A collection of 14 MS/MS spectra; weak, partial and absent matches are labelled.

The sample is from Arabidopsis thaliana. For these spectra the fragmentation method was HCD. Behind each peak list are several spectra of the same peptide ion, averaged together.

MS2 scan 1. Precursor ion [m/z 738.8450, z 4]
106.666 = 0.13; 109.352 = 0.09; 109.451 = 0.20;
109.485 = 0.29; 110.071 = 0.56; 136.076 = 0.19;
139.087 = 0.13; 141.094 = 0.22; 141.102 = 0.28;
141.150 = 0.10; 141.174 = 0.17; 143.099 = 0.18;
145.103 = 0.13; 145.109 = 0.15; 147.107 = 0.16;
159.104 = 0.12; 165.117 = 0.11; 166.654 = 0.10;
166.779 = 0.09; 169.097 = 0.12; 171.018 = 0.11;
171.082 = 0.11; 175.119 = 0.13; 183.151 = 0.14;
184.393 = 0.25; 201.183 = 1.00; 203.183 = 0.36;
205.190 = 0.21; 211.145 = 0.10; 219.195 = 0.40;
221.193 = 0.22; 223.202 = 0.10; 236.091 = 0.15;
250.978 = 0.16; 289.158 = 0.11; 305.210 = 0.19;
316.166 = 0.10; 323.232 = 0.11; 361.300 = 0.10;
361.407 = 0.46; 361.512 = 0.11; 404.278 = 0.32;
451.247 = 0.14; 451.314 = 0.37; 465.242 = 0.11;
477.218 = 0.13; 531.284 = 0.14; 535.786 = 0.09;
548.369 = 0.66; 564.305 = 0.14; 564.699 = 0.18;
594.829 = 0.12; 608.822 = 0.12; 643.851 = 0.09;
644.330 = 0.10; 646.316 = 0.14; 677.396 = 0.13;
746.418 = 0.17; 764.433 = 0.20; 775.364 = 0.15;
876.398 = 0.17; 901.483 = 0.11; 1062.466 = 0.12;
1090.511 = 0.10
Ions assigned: 110.071 Imm-H, 175.119 y1, 289.158 y2, 305.210 tag ion, 316.166 int. PAF, 451.247 b5^2, 465.242 b1, 531.284 y4, 564.305 b2, 608.822 b8^2, 644.330 b9^2, 646.316 y5, 677.396 b3, 746.418 b4-H2O, 764.433 b4, 775.364 y6, 876.398 y7, 901.483 b5, 1062.466 y9
Top candidate: [iTRAQ8plex]-C[Carbamidomethyl]VLSHPAFATADDNSGETEDELNR
How sure: 99%
Competing matches: none close

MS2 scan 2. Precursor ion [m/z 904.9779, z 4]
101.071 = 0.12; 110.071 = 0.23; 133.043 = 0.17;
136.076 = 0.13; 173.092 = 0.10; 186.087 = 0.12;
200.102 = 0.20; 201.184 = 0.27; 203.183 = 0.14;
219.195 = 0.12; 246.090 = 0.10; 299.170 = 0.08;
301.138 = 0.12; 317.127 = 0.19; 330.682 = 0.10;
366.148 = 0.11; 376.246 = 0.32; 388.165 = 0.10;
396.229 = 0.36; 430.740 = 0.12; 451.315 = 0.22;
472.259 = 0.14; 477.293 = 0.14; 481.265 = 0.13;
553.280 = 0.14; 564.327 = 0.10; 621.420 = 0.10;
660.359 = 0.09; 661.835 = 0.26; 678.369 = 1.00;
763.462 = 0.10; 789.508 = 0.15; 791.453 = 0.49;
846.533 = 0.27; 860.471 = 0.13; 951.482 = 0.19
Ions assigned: 101.071 Imm-Q, 110.071 Imm-H, 133.043 Imm-C(cam), 136.076 Imm-Y, 173.092 int. TA, 186.087 int. AN, 200.102 int. AQ, 246.090 int. NM, 299.170 int. LAN, 317.127 int. ANM, 366.148 int. AMY, 376.246 b1, 388.165 int. NIC[Carbamidomethyl], 451.315 y1, 477.293 b2, 564.327 b3, 621.420 y3, 660.359 b4-H2O, 678.369 b4, 763.462 a5, 789.508 y5, 791.453 b5, 846.533 y6, 951.482 b6
Top candidate: [iTRAQ8plex]-ATSNIC[Carbamidomethyl]TAQALLANMAAMYAVYHGPAGLK[iTRAQ8plex]
How sure: 90%
Competing matches: none close

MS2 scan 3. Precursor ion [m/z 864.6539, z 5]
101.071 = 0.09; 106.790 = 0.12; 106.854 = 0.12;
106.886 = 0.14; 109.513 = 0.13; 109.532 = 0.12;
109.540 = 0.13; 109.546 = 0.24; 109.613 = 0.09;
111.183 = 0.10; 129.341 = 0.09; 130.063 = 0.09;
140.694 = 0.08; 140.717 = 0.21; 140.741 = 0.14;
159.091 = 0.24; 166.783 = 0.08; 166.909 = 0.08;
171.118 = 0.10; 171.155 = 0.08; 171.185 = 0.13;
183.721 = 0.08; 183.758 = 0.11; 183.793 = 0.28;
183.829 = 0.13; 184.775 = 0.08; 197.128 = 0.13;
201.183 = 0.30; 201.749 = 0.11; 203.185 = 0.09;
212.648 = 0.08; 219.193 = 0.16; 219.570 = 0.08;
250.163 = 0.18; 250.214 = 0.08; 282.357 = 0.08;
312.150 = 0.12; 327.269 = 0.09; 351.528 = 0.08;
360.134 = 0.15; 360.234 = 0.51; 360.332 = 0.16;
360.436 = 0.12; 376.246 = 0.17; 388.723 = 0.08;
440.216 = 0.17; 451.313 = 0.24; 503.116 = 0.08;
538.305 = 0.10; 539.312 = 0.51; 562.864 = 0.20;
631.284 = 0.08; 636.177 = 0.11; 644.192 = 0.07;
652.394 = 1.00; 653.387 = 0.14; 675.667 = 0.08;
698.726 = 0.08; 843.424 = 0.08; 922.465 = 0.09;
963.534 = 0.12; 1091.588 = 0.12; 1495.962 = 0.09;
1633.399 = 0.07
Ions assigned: 101.071 Imm-Q, 159.091 Imm-W, 312.150 int. PVD, 376.246 b1, 440.216 int. PVDQ, 451.313 y1, 539.312 b2, 652.394 b3, 653.387 b3 iso1, 963.534 b6, 1091.588 b7
Top candidate: [iTRAQ8plex]-AYIPVDQVINGEEVDQWVEILDNDRNPIQGGSK[iTRAQ8plex]
How sure: 60%
Competing matches: none close

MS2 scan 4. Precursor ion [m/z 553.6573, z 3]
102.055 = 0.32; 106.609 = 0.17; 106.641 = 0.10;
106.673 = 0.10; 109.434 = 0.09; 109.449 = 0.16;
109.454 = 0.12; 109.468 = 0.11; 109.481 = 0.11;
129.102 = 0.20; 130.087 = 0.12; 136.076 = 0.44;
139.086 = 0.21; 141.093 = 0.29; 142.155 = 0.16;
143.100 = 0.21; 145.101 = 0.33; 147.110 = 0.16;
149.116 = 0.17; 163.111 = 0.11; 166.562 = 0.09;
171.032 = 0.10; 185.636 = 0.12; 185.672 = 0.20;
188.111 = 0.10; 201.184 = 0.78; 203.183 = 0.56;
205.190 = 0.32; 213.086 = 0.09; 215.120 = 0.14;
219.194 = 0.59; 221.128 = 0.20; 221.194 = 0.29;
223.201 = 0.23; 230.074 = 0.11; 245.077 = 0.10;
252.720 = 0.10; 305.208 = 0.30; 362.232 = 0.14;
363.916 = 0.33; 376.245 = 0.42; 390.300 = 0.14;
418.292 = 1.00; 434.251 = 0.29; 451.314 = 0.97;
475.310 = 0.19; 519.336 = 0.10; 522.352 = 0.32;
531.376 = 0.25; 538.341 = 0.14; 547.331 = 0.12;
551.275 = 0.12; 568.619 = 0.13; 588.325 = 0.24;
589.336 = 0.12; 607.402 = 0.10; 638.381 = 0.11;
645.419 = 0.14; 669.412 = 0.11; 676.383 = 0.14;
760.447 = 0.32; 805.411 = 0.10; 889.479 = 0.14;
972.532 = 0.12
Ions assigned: 102.055 Imm-E, 305.208 tag ion, 390.300 a1, 418.292 b1, 451.314 y1, 522.352 y2, 531.376 b2, 645.419 b3, 669.412 y3, 760.447 b4, 889.479 b5, 972.532 b6-H2O
Top candidate: [iTRAQ8plex]-ILNDETFAK[iTRAQ8plex]
How sure: 99%
Competing matches: none close

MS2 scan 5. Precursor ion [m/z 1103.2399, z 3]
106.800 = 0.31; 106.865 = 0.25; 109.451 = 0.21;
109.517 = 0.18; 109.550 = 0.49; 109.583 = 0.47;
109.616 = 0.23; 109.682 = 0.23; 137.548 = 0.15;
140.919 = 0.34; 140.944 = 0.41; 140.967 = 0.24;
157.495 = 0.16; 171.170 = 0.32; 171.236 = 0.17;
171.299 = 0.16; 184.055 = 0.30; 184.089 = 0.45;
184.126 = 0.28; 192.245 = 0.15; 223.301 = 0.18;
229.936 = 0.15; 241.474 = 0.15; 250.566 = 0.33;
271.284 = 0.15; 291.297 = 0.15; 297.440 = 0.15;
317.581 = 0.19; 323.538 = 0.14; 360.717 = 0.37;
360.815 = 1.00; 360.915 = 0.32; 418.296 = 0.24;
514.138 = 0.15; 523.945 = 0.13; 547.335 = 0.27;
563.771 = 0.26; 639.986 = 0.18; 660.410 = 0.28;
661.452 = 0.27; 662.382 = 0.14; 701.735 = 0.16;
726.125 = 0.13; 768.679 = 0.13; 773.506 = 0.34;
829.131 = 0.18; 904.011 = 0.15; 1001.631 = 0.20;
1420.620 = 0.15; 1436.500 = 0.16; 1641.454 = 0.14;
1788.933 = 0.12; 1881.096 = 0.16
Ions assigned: 418.296 b1, 547.335 b2, 660.410 b3, 661.452 y3, 773.506 b4, 1001.631 b6
Top candidate: [iTRAQ8plex]-IELLIDPGTWNPMDEDMVSADPIK[iTRAQ8plex]
How sure: 90%
Competing matches: none close

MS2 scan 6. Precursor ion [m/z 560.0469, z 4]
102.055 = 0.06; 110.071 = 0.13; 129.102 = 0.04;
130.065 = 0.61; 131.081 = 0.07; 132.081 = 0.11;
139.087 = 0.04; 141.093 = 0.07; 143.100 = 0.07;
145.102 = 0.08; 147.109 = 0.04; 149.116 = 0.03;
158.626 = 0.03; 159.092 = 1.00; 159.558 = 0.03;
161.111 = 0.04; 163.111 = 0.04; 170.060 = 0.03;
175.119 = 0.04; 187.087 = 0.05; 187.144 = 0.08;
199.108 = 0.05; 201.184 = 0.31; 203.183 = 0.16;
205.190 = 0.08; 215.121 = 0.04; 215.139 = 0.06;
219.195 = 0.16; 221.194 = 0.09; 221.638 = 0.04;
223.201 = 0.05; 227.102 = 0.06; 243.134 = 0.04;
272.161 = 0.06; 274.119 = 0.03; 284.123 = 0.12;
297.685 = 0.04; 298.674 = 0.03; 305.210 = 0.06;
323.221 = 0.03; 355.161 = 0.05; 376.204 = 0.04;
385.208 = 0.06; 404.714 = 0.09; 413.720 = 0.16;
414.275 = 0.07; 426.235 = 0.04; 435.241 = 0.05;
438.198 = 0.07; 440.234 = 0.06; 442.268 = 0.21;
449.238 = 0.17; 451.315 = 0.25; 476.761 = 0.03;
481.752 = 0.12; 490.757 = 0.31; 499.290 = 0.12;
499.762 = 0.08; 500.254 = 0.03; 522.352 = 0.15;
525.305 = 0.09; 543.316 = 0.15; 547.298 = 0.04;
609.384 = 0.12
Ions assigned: 102.055 Imm-E, 110.071 Imm-H, 159.092 Imm-W, 187.144 int. TL-CO, 199.108 int. TP, 215.139 int. TL, 221.638 b1^2, 227.102 int. PE, 243.134 int. LE, 272.161 b2^2, 274.119 int. WS, 284.123 int. PEG, 305.210 tag ion, 355.161 int. PEGA, 376.204 b4-H2O^2, 385.208 b4^2, 404.714 b5-H2O^2, 413.720 b5^2, 414.275 a1, 440.234 b6-H2O^2, 442.268 b1, 449.238 b6^2, 451.315 y1, 490.757 b7-H2O^2, 499.762 b7^2, 522.352 y2, 525.305 b2-H2O, 543.316 b2, 547.298 b8-H2O^2, 609.384 y3
Top candidate: [iTRAQ8plex]-HTPEGATLESDWSAK[iTRAQ8plex]
How sure: 99%
Competing matches: none close

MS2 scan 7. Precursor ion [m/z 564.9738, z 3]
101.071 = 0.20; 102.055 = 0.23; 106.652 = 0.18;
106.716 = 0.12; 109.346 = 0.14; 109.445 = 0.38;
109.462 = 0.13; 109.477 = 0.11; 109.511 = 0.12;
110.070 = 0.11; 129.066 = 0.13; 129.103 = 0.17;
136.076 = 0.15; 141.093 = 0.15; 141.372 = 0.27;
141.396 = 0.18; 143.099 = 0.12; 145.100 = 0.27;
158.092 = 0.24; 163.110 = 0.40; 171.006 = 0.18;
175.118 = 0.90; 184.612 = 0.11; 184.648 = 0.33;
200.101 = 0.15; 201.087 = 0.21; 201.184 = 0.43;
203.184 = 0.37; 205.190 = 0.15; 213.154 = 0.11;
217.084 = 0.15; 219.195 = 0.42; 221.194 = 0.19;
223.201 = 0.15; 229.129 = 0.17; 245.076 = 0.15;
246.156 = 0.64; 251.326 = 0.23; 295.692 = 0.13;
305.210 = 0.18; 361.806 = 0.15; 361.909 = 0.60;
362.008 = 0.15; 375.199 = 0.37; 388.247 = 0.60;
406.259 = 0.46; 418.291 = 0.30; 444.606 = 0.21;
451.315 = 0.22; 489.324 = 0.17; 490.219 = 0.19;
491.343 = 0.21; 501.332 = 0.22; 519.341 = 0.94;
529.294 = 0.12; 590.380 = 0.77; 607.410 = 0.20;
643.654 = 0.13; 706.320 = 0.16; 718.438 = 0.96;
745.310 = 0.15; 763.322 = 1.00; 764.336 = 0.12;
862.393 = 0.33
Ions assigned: 101.071 Imm-Q, 102.055 Imm-E, 158.092 y1-NH3, 175.118 y1, 200.101 int. AQ, 201.087 int. EA, 217.084 int. SE, 229.129 y2-NH3, 245.076 int. ED, 246.156 y2, 305.210 tag ion, 375.199 y3, 406.259 b1, 490.219 y4, 491.343 a2, 501.332 b2-H2O, 519.341 b2, 590.380 b3, 718.438 b4, 745.310 y7-H2O, 763.322 y7, 764.336 y7 iso1, 862.393 y8
Top candidate: [iTRAQ8plex]-TLAQIVGSEDEAR
How sure: 99%
Competing matches: none close

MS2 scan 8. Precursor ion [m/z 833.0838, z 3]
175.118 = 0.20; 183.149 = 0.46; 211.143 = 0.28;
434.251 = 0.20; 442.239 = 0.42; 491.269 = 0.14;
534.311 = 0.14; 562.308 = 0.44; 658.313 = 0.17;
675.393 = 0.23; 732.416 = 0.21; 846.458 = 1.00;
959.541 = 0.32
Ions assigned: 175.118 y1, 183.149 int. IP-CO, 211.143 int. IP, 434.251 b1, 442.239 y4-CH4SO, 491.269 b2, 534.311 a3, 562.308 b3, 658.313 y6-CH4SO, 675.393 b4, 732.416 b5, 846.458 b6, 959.541 b7
Top candidate: [iTRAQ8plex]-EGALGNIPIIAFC[Carbamidomethyl]DTDSPM[Oxidation]R
How sure: 90%
Competing matches: none close

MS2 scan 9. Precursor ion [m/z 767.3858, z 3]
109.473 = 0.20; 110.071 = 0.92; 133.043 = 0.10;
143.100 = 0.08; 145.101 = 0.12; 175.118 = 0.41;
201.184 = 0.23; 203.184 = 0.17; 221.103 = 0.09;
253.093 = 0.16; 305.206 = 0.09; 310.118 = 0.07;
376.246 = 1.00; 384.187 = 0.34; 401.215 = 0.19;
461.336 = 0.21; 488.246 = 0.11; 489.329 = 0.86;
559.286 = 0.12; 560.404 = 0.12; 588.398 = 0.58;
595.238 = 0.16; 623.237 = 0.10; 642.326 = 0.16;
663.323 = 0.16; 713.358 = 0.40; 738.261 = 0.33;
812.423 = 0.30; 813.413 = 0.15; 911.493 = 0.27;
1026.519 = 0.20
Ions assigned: 110.071 Imm-H, 133.043 Imm-C(cam), 175.118 y1, 253.093 int. HD, 305.206 tag ion, 310.118 int. GHD, 376.246 b1, 384.187 y3-NH3, 401.215 y3, 461.336 a2, 488.246 y4, 489.329 b2, 559.286 y5, 560.404 a3, 588.398 b3, 642.326 y6-CH4SO, 663.323 b11^2, 713.358 y7-CH4SO, 812.423 y8-CH4SO, 813.413 y8-CH4SO iso1, 911.493 y9-CH4SO, 1026.519 y10-CH4SO
Top candidate: [iTRAQ8plex]-ALVPGC[Carbamidomethyl]GGGHDVVAM[Oxidation]ASPER
How sure: 90%
Competing matches: none close

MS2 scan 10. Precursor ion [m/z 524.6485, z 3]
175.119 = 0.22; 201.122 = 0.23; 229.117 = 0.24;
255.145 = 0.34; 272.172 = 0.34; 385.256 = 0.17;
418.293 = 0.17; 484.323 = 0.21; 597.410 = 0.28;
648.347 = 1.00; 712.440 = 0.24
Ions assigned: 175.119 y1, 201.122 int. ID-CO, 229.117 int. ID, 255.145 y2-NH3, 272.172 y2, 385.256 y3, 418.293 b1, 484.323 y4, 597.410 y5, 648.347 b3, 712.440 y6
Top candidate: [iTRAQ8plex]-LDDVIDLVIPR
How sure: 99%
Competing matches: none close

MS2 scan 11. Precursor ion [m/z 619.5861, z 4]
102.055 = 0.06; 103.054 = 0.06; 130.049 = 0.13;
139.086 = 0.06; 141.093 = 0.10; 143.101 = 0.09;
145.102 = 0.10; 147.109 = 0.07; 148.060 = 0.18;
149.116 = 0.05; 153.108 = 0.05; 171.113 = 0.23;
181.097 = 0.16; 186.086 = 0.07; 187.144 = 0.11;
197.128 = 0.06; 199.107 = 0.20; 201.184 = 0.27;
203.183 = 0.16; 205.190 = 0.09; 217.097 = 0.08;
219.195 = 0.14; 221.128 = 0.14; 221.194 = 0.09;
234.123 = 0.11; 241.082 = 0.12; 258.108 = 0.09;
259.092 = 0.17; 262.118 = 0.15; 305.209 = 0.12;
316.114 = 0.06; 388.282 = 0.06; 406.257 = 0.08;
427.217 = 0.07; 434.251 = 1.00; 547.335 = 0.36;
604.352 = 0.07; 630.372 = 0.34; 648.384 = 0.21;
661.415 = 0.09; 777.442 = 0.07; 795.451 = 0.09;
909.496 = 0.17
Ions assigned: 102.055 Imm-E, 130.049 y1-H2O, 148.060 y1, 171.113 int. PT-CO, 181.097 int. PT-H2O, 186.086 int. GQ, 199.107 int. PT, 234.123 int. FN-CO, 258.108 y2-H2O, 259.092 y2-NH3, 262.118 int. FN, 305.209 tag ion, 316.114 y3-NH3, 406.257 a1, 427.217 int. PTID, 434.251 b1, 547.335 b2, 630.372 b3-H2O, 648.384 b3, 661.415 int. IDK[iTRAQ8plex], 777.442 b4-H2O, 795.451 b4, 909.496 b5
Top candidate: [iTRAQ8plex]-EITFNFPTIDK[iTRAQ8plex]LDGQE
How sure: 90%
Competing matches: none close

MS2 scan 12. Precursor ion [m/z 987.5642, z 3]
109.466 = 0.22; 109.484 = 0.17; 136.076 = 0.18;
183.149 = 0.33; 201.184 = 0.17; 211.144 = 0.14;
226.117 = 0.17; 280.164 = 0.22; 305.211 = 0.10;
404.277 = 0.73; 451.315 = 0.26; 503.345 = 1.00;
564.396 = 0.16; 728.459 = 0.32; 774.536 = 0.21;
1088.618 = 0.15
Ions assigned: 136.076 Imm-Y, 183.149 int. PI-CO, 211.144 int. PI, 226.117 int. PQ, 305.211 tag ion, 404.277 b1, 451.315 y1, 503.345 b2, 564.396 y2, 728.459 b4, 774.536 y4, 1088.618 b7
Top candidate: [iTRAQ8plex]-VVPQISC[Carbamidomethyl]PISLFTYYNPILK[iTRAQ8plex]
How sure: 90%
Competing matches: none close

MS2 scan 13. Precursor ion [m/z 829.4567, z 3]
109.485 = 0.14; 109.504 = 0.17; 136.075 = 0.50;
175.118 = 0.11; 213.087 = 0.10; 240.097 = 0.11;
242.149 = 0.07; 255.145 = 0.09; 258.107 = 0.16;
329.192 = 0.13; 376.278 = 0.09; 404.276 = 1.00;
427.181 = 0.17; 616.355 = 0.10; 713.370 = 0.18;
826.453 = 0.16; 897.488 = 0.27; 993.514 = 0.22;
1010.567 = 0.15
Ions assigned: 136.075 Imm-Y, 175.118 y1, 213.087 int. PD, 240.097 int. QE-H2O, 242.149 int. IQ, 255.145 y2-NH3, 258.107 int. QE, 329.192 y3, 376.278 a1, 404.276 b1, 427.181 int. PDVD, 616.355 b3, 713.370 y6, 826.453 y7, 897.488 y8, 993.514 b6, 1010.567 y9
Top candidate: [iTRAQ8plex]-VPDVDYIQELLAIQQQGPR
How sure: 99%
Competing matches: none close

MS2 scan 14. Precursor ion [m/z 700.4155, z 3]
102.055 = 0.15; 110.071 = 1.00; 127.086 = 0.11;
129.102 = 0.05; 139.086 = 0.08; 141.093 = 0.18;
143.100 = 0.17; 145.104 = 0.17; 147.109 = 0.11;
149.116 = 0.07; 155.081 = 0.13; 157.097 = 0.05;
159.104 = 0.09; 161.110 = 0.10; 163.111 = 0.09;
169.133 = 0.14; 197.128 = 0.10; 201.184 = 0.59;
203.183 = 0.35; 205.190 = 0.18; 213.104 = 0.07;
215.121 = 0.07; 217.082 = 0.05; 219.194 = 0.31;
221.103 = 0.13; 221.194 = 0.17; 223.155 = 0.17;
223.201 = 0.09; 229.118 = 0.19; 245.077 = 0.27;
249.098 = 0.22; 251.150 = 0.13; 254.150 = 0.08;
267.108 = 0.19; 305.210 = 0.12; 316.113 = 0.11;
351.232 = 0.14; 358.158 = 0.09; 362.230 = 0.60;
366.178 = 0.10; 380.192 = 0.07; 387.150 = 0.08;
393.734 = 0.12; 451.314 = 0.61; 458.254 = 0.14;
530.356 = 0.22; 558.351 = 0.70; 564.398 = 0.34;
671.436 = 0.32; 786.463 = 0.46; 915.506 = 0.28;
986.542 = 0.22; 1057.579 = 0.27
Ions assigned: 102.055 Imm-E, 110.071 Imm-H, 169.133 int. PV-CO, 197.128 int. PV, 217.082 int. DE-CO, 223.155 int. HL-CO, 229.118 int. ID, 245.077 int. DE, 249.098 int. EH-H2O, 251.150 int. HL, 267.108 int. EH, 305.210 tag ion, 316.113 int. DEA, 351.232 y3^2, 358.158 int. IDE, 362.230 b1, 366.178 int. VEH, 380.192 int. EHL, 387.150 int. DEAA, 451.314 y1, 530.356 a3, 558.351 b3, 564.398 y2, 671.436 b4, 786.463 b5, 915.506 b6, 986.542 b7, 1057.579 b8
Top candidate: [iTRAQ8plex]-GPVIDEAALVEHLK[iTRAQ8plex]
How sure: 99%
Competing matches: none close